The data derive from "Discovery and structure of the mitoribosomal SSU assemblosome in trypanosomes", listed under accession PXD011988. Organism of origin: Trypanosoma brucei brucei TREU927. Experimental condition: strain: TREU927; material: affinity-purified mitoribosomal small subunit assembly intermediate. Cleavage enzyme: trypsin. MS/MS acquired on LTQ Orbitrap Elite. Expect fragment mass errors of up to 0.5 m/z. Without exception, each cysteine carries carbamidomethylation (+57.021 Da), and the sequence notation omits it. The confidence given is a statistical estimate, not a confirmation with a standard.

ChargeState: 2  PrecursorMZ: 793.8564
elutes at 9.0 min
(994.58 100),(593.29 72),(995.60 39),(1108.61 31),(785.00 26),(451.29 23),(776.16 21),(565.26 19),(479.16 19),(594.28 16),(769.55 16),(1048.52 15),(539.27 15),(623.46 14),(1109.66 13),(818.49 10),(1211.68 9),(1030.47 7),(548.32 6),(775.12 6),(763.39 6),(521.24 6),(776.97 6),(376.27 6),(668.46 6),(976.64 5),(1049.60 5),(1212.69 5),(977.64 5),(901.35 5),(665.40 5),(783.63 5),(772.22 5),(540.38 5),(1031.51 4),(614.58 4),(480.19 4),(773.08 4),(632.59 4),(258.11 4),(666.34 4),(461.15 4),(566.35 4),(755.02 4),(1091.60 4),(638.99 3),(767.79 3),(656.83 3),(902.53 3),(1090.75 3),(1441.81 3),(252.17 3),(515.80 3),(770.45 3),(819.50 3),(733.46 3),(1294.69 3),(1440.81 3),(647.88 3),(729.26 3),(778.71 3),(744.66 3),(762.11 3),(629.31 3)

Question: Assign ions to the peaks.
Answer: 376.27: y3+, 451.29: a4+, 461.15: b4-H2O+, 479.16: b4+, 480.19: b4+ iso1, 539.27: y4+, 540.38: y4+ iso1, 565.26: a5+, 593.29: b5+, 594.28: b5+ iso1, 623.46: y10++, 668.46: y5+, 769.55: y6+, 770.45: y6+ iso1, 785.00: p-H2O++, 818.49: b7+, 819.50: b7+ iso1, 901.35: b8-H2O+, 976.64: y8-H2O+, 994.58: y8+, 995.60: y8+ iso1, 1030.47: b9-H2O+, 1048.52: b9+, 1049.60: b9+ iso1, 1091.60: y9-NH3+, 1108.61: y9+, 1109.66: y9+ iso1, 1211.68: b10+, 1212.69: b10+ iso1, 1294.69: b11-H2O+, 1440.81: b12+

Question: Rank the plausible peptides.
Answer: {"(-17.03)-QTEHNPQTEYTQK": "very high, 99%"}

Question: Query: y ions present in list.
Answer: y3, y4, y5, y6, y8, y9 and y10.

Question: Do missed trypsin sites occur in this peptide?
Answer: None.